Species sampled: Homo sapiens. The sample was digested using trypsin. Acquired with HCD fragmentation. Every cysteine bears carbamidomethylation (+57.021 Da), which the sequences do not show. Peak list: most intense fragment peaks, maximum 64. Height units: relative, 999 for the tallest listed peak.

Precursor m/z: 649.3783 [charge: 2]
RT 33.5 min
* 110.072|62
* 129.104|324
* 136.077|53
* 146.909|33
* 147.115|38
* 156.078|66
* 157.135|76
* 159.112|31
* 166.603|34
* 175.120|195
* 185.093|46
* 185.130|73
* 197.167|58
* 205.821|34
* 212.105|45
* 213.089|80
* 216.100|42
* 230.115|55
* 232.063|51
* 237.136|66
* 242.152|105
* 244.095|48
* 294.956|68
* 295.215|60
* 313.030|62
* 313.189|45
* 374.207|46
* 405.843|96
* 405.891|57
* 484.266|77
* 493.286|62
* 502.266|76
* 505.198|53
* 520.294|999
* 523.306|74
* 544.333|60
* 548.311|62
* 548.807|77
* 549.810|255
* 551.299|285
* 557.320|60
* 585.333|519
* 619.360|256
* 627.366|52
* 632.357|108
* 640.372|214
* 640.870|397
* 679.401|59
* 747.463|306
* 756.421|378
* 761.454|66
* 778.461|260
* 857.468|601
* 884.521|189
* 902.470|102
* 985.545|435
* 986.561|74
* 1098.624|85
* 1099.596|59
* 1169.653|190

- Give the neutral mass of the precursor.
  The m/z less the proton mass (1.00728), all multiplied by 2, is 1296.742 Da.

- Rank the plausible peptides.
  KALQTHVPTFR (very high, 99%)

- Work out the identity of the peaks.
  Imm-H	110.072
internal-AL-CO	157.135
y1	175.120
internal-AL	185.130
internal-QT-H2O	212.105
internal-QT	230.115
internal-HV	237.136
internal-LQ	242.152
b3-H2O	295.215
internal-ALQ	313.189
y8-H2O^2+	484.266
y4	520.294
y9^2+	549.810
y10^2+	585.333
y5	619.360
prec-H2O^2+	640.372
prec-NH3^2+	640.870
b6	679.401
y6	756.421
b7	778.461
y7	857.468
y9	1098.624
y10	1169.653

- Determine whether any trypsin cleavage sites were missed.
  Missed cleavages: 1; C-terminal to K1.

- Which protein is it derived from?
  Radial spoke head 14 homolog (RSPH14, Q9UHP6), residues 307 to 317.